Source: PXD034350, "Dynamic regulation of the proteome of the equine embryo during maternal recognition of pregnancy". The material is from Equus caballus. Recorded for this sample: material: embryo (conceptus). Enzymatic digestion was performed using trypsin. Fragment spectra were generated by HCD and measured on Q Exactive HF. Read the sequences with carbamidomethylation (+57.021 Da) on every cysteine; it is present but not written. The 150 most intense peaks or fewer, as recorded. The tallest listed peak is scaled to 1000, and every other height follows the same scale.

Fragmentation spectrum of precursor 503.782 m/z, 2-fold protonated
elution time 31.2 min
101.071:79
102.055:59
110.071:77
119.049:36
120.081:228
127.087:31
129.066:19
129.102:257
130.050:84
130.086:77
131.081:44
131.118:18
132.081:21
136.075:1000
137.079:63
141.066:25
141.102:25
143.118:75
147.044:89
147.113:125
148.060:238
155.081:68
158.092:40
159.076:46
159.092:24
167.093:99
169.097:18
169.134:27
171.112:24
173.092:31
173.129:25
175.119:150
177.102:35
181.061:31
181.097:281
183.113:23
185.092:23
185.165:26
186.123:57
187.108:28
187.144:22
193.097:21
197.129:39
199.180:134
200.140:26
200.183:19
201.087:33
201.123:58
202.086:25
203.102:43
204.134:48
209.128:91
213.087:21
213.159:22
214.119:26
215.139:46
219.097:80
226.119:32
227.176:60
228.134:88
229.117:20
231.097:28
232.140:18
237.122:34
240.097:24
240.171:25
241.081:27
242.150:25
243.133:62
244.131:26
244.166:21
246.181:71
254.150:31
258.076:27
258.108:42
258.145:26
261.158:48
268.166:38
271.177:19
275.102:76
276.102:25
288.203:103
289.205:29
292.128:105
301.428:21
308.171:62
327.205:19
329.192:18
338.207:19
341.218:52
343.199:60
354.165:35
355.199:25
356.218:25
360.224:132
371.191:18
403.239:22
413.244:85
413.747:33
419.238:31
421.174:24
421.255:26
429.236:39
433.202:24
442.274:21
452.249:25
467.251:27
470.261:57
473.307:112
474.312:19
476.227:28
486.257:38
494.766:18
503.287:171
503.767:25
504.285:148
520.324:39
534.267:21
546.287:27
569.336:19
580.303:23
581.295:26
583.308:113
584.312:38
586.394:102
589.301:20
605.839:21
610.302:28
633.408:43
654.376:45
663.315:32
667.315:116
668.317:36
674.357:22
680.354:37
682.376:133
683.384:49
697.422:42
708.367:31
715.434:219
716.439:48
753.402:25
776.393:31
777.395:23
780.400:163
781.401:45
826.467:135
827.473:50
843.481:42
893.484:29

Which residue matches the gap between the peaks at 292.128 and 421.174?
Observed difference: 129.046. Matching residue: glutamate (E). Residue mass: 129.043.

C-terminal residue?
Lysine (K)

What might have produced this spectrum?
YQELLNVK
Probability: 99%

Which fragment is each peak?
ion	m/z
y1	147.113
y2	246.181
y3	360.224
y4	473.307
y5	586.394
y6	715.434
b2	292.128
b3	421.174
y1-H2O	129.102
y1-NH3	130.086
y3-NH3	343.199
y6-H2O	697.422
y7-NH3	826.467
y7-H2O^2	413.244
b2-NH3	275.102
internal-LNV	327.205
internal-ELL-H2O	338.207
internal-LLN	341.218
internal-ELL	356.218
internal-QEL	371.191
internal-ELLN	470.261
imm. Q	101.071
imm. E	102.055
imm. Y	136.075
imm. Y iso1	137.079
y7-H2O^2 iso1	413.747
y4 iso1	474.312
y6 iso1	716.439
y7-NH3 iso1	827.473

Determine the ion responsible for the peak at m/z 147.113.
m/z 147.113 is assigned as y1, that is, the last residue (K), charge 1+.

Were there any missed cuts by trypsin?
Count: 0.

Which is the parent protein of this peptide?
Keratin, type II cytoskeletal 7 (KRT7, A0A5F5Q155), residues 375 to 382 (other genes whose proteins hold it: 1).